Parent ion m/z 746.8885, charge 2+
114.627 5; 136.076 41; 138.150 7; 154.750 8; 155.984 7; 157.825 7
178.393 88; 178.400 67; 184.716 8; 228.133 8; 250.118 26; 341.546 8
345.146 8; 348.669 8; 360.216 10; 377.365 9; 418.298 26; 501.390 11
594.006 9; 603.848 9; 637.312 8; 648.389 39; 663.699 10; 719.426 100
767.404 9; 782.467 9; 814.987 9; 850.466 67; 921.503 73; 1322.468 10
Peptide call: [TMTpro]-LTEAMAINYY [99%]
Theoretical neutral mass: 1491.7604 Da
Error: +1.4 ppm
Share of listed intensity explained: 51%
Bonds covered: 6 of 9
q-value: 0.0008
Cleavage: one end was not made by the enzyme
Residues whose order the peaks leave open: T2-E3, I7-N8
Annotated peaks: y2+ at 345.146, b1+ at 418.298, b3+ at 648.389, b4+ at 719.426, b5+ at 850.466, b6+ at 921.503, internal-IN at 228.133, immonium Y at 136.076

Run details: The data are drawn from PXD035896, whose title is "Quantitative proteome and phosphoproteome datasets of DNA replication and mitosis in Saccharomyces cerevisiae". The sample was taken from Saccharomyces cerevisiae. The protease here was trypsin. Ion dissociation was performed by HCD.